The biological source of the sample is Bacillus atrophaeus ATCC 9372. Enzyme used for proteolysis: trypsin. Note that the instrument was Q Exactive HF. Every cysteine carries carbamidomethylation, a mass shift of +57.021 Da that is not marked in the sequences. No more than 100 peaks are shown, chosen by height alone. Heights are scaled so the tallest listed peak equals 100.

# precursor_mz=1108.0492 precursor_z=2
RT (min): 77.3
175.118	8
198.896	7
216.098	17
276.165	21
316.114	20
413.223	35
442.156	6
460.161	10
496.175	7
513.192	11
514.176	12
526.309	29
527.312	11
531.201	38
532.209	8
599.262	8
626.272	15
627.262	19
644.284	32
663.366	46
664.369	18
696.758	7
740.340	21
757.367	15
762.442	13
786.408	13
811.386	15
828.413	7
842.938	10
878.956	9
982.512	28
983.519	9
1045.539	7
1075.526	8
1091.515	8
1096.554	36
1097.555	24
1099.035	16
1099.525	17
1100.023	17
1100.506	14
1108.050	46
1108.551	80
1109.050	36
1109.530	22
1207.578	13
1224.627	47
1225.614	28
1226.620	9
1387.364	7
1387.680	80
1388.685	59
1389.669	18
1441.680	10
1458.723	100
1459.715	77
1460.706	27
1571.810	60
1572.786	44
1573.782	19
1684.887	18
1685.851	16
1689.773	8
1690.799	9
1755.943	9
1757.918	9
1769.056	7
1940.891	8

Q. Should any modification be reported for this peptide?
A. No.

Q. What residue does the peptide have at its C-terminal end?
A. Arginine [R].

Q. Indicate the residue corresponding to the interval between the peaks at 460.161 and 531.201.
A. The gap amounts to 71.040; the matching residue is alanine (A) at residue mass 71.037.

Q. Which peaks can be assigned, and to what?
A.
175.12 y1
216.10 b2
276.17 y2
316.11 DEA internal
413.22 y3
442.16 b4-H2O
460.16 b4
513.19 b5-H2O
514.18 b5-NH3
526.31 y4
527.31 y4 M+1
531.20 b5
532.21 b5 M+1
626.27 b6-H2O
627.26 b6-NH3
644.28 b6
663.37 y5
664.37 y5 M+1
740.34 b7-NH3
757.37 b7
762.44 y6
786.41 y13²⁺
811.39 b8-NH3
828.41 b8
842.94 y14²⁺
982.51 y8
983.52 y8 M+1
1096.55 y9
1097.56 y9 M+1
1099.04 precursor-H2O²⁺
1108.05 precursor²⁺
1108.55 precursor²⁺ M+1
1109.05 precursor²⁺ M+2
1207.58 y10-NH3
1224.63 y10
1387.68 y11
1388.69 y11 M+1
1441.68 y12-NH3
1458.72 y12
1459.72 y12 M+1
1460.71 y12 M+2
1571.81 y13
1684.89 y14
1689.77 b15
1755.94 y15

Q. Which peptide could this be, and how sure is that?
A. NTDEALLAYQNGYVHLHTR
Assignment confidence: high, 99%

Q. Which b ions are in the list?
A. b2, b4, b5, b6, b7, b8 and b15.

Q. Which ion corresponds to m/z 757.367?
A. m/z 757.367 is b7: the first 7 residues (NTDEALL), charge 1+.